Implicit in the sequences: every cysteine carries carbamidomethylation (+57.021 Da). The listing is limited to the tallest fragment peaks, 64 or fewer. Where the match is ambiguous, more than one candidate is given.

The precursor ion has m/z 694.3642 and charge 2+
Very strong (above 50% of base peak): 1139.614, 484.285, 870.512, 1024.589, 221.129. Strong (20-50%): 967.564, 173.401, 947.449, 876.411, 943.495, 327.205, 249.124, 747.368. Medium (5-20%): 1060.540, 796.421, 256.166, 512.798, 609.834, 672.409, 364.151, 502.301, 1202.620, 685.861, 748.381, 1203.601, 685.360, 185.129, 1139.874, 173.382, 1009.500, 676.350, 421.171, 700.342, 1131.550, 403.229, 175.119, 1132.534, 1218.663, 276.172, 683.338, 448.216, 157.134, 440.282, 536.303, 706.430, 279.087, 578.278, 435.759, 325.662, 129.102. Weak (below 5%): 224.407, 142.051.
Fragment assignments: 175.119 is y1 | 403.229 is y3 | 502.301 is y4 | 672.409 is y6 | 870.512 is y8 | 435.759 is y8 2+ | 967.564 is y9 | 484.285 is y9 2+ | 1024.589 is y10 | 512.798 is y10 2+ | 1139.614 is y11 | 249.124 is b2 | 364.151 is b3 | 421.171 is b4 | 221.129 is a2 | 685.360 is p-H2O 2+ | 685.861 is p-NH3 2+
Candidate sequences:
1. TFDGPPTGIVVER [0.99]
Mods: none; Molecular formula: C62H98N16O20; Intensity explained: 56%; Bonds covered: 8 of 12; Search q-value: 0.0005; Organism: Ferrimicrobium acidiphilum; Measured neutral mass: 1386.714 Da; Residues whose order the peaks leave open: T1-F2, P6-T7, G8-I9, V11-E12
Probable co-eluting peptide: AIAALAEGIESGER, charge 2, m/z 693.87; its peaks: 185.129 is b2 | 256.166 is b3 | 327.205 is b4 | 448.216 is y4 | 747.368 is y7 | 876.411 is y8 | 947.449 is y9 | 1060.540 is y10

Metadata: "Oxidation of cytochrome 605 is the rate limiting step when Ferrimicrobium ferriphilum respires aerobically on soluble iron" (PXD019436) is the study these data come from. Sample from Ferrimicrobium acidiphilum DSM 19497. Experimental condition: run type: fraction series; strain: DSM 19497; material: cells; fraction: basic reverse phase fraction 07. Proteolysis was carried out with trypsin. How were the spectra acquired? On Orbitrap Fusion, using HCD.